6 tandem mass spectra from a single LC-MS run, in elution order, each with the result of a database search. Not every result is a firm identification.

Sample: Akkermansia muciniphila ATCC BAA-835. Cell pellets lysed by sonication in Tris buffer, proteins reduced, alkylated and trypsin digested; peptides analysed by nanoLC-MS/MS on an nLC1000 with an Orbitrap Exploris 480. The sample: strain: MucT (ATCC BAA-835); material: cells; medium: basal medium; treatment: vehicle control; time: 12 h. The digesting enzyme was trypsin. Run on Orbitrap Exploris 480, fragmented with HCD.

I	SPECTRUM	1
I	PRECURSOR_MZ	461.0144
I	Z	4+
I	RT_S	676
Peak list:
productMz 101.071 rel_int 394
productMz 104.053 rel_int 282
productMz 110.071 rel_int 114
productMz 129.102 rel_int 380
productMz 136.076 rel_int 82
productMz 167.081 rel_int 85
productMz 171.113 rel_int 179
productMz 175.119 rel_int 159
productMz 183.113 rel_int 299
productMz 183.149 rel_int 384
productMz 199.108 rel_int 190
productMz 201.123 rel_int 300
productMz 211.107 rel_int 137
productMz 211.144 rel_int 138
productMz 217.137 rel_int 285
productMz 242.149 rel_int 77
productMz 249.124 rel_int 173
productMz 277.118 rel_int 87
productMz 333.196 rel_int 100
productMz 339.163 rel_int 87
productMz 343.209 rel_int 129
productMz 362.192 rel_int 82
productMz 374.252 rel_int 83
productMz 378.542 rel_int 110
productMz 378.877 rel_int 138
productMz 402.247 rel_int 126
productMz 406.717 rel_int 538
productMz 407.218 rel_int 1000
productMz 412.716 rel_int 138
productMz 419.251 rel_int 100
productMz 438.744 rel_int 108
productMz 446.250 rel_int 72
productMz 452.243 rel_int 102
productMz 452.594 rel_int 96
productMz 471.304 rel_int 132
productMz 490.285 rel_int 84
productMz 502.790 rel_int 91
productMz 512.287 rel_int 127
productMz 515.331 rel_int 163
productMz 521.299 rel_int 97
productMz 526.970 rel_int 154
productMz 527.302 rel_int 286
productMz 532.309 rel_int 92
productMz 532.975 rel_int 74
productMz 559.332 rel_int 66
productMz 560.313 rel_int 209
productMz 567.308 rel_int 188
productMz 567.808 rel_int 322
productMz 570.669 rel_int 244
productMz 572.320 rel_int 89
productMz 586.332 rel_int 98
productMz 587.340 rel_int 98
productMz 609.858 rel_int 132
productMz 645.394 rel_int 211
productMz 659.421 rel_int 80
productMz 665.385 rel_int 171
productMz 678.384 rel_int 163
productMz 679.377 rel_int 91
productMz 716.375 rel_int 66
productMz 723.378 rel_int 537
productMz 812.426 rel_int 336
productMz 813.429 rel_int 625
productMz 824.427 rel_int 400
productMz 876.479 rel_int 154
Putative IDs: {"MLQLHTIKPNPGAKHR": "99%"}
Elemental formula: C81H137N27O20S
Explained intensity: 22%
Stretches of unproven order: P9-N10, P11-H15
Fragment matches: 101.071 Q immonium | 217.137 a2 | 104.053 M immonium | 570.669 y15+++ | 665.385 y6 | 678.384 y12++ | 175.119 y1 | 876.479 y8 | 609.858 y11++ | 110.071 H immonium | 438.744 y8++ | 333.196 y6++ | 452.594 y12+++ | 502.790 y9++ | 490.285 y13+++ | 532.975 y14+++ | 559.332 y10++
Another precursor seems to contribute: EVQPIPEDKPAR (3+, m/z 460.25): 343.209 y3 | 471.304 y4 | 586.332 y5 | 812.426 y7

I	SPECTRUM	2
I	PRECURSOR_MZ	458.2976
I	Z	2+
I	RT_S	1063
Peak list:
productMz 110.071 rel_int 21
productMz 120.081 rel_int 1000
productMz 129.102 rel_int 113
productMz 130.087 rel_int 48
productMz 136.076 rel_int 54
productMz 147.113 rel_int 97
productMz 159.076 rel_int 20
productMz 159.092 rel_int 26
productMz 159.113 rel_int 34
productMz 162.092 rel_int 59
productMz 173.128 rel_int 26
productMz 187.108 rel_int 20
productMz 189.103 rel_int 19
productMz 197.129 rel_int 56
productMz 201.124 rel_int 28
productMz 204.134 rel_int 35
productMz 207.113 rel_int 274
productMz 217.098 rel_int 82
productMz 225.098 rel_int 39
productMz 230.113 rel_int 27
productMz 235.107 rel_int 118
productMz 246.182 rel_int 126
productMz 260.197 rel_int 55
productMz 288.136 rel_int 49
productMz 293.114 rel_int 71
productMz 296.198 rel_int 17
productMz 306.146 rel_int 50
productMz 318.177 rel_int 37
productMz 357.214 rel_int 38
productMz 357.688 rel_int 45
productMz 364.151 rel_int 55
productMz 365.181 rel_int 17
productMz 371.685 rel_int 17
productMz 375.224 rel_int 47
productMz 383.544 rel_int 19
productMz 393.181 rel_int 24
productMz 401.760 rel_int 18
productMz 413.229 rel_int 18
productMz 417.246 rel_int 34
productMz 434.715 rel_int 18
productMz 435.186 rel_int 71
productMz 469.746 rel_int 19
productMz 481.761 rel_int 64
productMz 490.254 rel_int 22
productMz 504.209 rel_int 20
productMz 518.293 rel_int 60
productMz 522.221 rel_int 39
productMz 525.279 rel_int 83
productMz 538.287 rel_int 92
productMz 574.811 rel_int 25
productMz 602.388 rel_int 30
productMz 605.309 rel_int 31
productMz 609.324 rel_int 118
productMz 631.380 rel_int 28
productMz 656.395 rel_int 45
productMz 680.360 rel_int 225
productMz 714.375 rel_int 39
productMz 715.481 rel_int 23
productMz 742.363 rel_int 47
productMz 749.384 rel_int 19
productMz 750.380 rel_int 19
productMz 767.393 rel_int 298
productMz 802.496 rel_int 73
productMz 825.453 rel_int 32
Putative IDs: {"ISIVKDLK": "90%"}
Elemental formula: C42H78N10O12
Explained intensity: 15%
Stretches of unproven order: V4-K5
Fragment matches: 129.102 y1-H2O | 147.113 y1 | 802.496 y7 | 260.197 y2 | 130.087 y1-NH3 | 375.224 y3 | 656.395 b6 | 357.214 y3-H2O | 602.388 y5 | 201.124 b2 | 173.128 a2 | 715.481 y6 | 401.760 y7++ | 296.198 b3-H2O
Another precursor seems to contribute: FSAAYEVK (2+, m/z 457.73): 235.107 b2 | 246.182 y2 | 306.146 b3 | 538.287 y4 | 609.324 y5 | 680.360 y6 | 767.393 y7

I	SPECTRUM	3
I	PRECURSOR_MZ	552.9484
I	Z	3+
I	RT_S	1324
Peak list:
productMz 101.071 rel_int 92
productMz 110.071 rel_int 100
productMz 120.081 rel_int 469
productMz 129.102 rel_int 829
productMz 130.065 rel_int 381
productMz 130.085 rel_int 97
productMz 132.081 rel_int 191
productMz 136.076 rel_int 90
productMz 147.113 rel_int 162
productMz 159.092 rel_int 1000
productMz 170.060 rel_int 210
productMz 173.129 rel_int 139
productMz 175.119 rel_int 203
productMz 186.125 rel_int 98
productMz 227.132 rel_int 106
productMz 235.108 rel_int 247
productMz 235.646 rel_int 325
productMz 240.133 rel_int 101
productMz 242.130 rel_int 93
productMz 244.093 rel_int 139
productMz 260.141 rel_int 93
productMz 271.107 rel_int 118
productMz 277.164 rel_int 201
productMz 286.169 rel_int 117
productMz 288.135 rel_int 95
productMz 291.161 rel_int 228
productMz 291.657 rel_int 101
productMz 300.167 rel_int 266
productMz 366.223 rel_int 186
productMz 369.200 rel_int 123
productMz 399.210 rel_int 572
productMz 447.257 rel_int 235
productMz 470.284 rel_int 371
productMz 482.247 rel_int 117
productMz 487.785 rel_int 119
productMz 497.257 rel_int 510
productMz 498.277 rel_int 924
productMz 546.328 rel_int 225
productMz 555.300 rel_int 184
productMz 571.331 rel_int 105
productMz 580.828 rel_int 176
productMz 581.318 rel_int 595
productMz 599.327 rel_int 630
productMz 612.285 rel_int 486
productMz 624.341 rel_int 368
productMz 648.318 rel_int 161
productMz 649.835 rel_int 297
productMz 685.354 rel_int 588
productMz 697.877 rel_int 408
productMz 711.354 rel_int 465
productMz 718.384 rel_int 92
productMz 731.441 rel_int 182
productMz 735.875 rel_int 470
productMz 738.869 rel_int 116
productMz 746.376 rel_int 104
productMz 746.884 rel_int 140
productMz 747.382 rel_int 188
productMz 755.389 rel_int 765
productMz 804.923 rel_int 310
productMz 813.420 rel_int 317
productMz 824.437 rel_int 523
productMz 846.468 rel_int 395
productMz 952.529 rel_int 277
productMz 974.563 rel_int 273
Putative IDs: {"WTASMQKLVDQGHR": "99%"}
Elemental formula: C71H113N23O21S
Explained intensity: 29%
Stretches of unproven order: S4-Q6, G12-H13
Fragment matches: 159.092 W immonium | 685.354 y12++ | 824.437 y7 | 497.257 y4 | 612.285 y5 | 735.875 y13++ | 711.354 y6 | 649.835 y11++ | 952.529 y8 | 175.119 y1 | 369.200 y3 | 110.071 H immonium | 288.135 b2 | 260.141 a2 | 101.071 Q immonium
Another precursor seems to contribute: ARGNVTVDFSWKDGKVSNVK (4+, m/z 552.55): 147.113 y1 | 399.210 b4 | 447.257 y4 | 498.277 b5 | 546.328 y5 | 599.327 b6 | 731.441 y7 | 813.420 b8 | 846.468 y8 | 974.563 y9

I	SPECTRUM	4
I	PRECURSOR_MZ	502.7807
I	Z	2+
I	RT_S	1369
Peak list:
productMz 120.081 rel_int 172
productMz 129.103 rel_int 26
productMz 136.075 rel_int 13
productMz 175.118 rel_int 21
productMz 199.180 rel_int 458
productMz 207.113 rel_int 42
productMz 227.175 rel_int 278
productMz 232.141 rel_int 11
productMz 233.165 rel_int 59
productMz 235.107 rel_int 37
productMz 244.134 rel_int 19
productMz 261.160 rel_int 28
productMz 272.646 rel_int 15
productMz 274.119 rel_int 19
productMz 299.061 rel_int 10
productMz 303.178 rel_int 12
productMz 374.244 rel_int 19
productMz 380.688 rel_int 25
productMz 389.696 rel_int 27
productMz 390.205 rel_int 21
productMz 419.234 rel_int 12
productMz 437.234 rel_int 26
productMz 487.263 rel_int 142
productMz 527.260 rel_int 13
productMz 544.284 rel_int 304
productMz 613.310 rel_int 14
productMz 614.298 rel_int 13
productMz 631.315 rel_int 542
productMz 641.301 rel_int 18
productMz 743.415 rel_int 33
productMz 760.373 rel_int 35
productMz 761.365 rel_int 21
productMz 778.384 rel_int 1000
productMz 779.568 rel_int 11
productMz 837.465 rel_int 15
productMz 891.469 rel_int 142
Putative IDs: {"ILFSGPSAGR": "50%", "LLFSGPSAGR": "50%"}
Fragment matches (top candidate): 778.384 y8 | 631.315 y7 | 199.180 a2 | 544.284 y6 | 227.175 b2 | 120.081 F immonium | 487.263 y5 | 891.469 y9 | 233.165 int(LF-CO) | 207.113 int(FS-CO) | 235.107 int(FS) | 760.373 y8-H2O | 261.160 int(LF) | 389.696 y8++ | 437.234 y9-H2O++ | 380.688 y8-H2O++ | 175.118 y1 | 390.205 y4 | 761.365 y8-NH3 | 374.244 b3 | 244.134 y5++ | 272.646 y6++ | 613.310 y7-H2O | 527.260 y6-NH3 | 303.178 y3 | 232.141 y2

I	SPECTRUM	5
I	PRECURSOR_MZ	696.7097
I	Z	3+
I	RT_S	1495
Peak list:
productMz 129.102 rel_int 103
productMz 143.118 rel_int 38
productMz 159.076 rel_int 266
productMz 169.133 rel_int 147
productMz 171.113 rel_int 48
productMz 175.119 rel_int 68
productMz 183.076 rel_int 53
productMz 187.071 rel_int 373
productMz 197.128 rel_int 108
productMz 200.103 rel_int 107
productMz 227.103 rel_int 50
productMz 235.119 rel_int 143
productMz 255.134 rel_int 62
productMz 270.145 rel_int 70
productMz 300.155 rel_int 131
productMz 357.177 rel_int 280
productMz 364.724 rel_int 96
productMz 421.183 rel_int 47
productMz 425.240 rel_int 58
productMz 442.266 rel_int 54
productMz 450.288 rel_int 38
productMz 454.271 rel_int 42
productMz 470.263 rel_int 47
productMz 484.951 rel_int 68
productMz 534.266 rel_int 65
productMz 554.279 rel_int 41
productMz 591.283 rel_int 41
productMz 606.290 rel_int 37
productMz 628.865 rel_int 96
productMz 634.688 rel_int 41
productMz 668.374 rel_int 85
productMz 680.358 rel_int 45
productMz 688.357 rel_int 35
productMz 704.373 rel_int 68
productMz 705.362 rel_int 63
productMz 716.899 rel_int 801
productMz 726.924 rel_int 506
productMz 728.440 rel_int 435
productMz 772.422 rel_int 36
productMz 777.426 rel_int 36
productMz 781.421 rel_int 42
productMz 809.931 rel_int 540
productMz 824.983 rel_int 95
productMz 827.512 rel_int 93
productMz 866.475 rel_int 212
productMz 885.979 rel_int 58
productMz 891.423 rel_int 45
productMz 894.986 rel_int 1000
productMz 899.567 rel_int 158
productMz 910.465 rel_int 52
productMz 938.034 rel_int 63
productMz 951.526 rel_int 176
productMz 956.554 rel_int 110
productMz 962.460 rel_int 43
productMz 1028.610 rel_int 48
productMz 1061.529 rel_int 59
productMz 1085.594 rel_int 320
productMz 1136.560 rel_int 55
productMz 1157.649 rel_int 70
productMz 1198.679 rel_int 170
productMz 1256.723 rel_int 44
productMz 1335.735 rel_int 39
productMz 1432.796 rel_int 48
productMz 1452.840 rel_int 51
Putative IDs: {"DALGLGEPHIEEVPTQKVR": "99%"}
Elemental formula: C91H150N26O30
Explained intensity: 73%
Stretches of unproven order: D1-A2, P14-V18
Fragment matches: 894.986 y16++ | 716.899 y12++ | 809.931 y14++ | 728.440 y6 | 187.071 b2 | 1085.594 y9 | 357.177 b4 | 159.076 a2 | 866.475 y15++ | 951.526 y17++ | 1198.679 y10 | 169.133 int(VP-CO) | 235.119 int(PH) | 300.155 b3 | 956.554 y8 | 197.128 int(VP) | 364.724 y6++ | 827.512 y7 | 668.374 y11++ | 175.119 y1 | 705.362 int(PHIEEV) | 885.979 y16-H2O++ | 442.266 a5 | 227.103 int(EP) | 171.113 int(LG) | 1432.796 y12 | 421.183 int(GEPH) | 470.263 b5 | 781.421 y13++ | 634.688 y17+++ | 1335.735 y11 | 143.118 int(LG-CO) | 606.290 int(PHIEE) | 772.422 y13-H2O++
Another precursor seems to contribute: AQQEPVKEPEPVPVVEEPKATLITR (4+, m/z 696.88): 200.103 b2 | 899.567 y8 | 910.465 b8 | 1028.610 y9 | 1136.560 b10 | 1157.649 y10 | 1256.723 y11 | 1452.840 y13

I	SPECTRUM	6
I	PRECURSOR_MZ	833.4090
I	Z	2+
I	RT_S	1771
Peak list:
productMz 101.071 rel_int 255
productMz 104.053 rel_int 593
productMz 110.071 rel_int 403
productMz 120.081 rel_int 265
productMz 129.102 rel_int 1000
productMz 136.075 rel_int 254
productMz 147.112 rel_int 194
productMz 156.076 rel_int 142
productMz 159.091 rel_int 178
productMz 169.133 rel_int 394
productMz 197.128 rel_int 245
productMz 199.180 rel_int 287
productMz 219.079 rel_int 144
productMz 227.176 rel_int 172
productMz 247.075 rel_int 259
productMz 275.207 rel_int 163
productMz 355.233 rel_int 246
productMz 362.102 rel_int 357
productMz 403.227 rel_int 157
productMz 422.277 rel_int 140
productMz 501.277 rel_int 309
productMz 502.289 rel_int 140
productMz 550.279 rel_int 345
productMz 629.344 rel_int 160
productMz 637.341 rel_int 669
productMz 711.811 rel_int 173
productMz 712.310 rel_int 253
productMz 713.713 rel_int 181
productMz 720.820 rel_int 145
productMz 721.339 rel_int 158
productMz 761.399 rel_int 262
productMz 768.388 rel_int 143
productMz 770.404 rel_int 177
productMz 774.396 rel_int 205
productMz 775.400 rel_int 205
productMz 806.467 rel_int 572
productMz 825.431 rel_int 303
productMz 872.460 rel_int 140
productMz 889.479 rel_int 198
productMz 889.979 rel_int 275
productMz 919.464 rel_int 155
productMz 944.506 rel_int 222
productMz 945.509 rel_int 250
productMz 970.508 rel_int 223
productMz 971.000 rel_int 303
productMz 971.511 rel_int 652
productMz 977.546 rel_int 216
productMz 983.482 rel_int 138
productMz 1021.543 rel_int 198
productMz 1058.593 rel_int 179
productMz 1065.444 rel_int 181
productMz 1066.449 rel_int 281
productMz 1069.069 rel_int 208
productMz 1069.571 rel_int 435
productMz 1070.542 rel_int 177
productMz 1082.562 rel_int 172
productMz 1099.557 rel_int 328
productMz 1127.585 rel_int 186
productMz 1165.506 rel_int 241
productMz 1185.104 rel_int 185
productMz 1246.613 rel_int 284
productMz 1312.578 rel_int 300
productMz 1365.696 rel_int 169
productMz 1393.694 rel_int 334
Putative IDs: {"IIQFVETSERGFCH": "90%"}
Elemental formula: C74H112N20O22S
Explained intensity: 14%
Stretches of unproven order: F4-V5, E6-C13
Fragment matches: 110.071 H immonium | 199.180 a2 | 120.081 F immonium | 101.071 Q immonium | 712.310 y12-NH3++ M+1 | 355.233 b3 | 1065.444 y9 | 711.811 y12-NH3++ | 227.176 b2 | 156.076 y1
Another precursor seems to contribute: MDDPVYDYELAKLAVHPHAQGK (3+, m/z 833.08): 147.112 y1 | 247.075 b2 | 362.102 b3 | 403.227 y4 | 637.341 y6 | 774.396 y7 | 944.506 y9